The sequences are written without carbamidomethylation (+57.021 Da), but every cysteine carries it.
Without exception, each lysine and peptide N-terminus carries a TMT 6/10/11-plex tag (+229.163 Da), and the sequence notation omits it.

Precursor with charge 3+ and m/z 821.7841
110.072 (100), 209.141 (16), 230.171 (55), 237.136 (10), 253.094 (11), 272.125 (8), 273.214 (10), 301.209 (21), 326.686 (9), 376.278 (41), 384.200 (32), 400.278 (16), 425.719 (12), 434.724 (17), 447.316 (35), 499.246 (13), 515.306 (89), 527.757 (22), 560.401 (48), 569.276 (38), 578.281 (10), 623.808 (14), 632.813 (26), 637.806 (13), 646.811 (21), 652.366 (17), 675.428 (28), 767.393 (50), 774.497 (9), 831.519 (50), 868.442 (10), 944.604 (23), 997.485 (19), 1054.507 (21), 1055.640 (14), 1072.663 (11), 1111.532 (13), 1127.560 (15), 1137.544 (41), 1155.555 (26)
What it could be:
1. AVDHDTEGTHVQIGVDLAK | secure
Molecular formula: C101[13C]8H177N27[15N]2O35; Mass error: +5.4 ppm; Explained intensity: 95%; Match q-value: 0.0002; Protein match: Ribonuclease Y (rny, Q24W62); Position in protein: 377-395; Organism: Desulfitobacterium hafniense; Order not fixed by the main ion series: none
Labelled peaks: 376.28 (y1 +K), 447.32 (y2 +A), 560.40 (y3 +L), 675.43 (y4 +D), 774.50 (y5 +V), 831.52 (y6 +G), 944.60 (y7 +I), 1072.66 (y8 +Q), 301.21 (b1 +A), 400.28 (b2 +V), 515.31 (b3 +D), 652.37 (b4 +H), 326.69 (b4++), 767.39 (b5 +D), 384.20 (b5++), 868.44 (b6 +T), 434.72 (b6++), 997.49 (b7 +E), 499.25 (b7++), 1054.51 (b8 +G), 527.76 (b8++), 1155.56 (b9 +T), 578.28 (b9++), 646.81 (b10++ +H), 1055.64 (y8-NH3), 425.72 (b6-H2O++), 1137.54 (b9-H2O), 569.28 (b9-H2O++), 637.81 (b10-H2O++), 273.21 (a1), 1127.56 (a9), 209.14 (int(HV-CO)), 237.14 (int(HV)), 253.09 (int(DH)), 272.13 (int(GVD)), 110.07 (imm H), 230.17 (intact tag)

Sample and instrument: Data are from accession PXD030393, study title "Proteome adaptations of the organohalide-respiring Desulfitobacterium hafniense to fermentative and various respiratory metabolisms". Source organism: Desulfitobacterium hafniense DCB-2. Recorded for this sample: strain: DCB-2; material: cells; extract: OFF-Gel peptide fraction; fraction: 02. Digestion protease: trypsin. MS2 spectra: HCD, acquired on Orbitrap Fusion Lumos.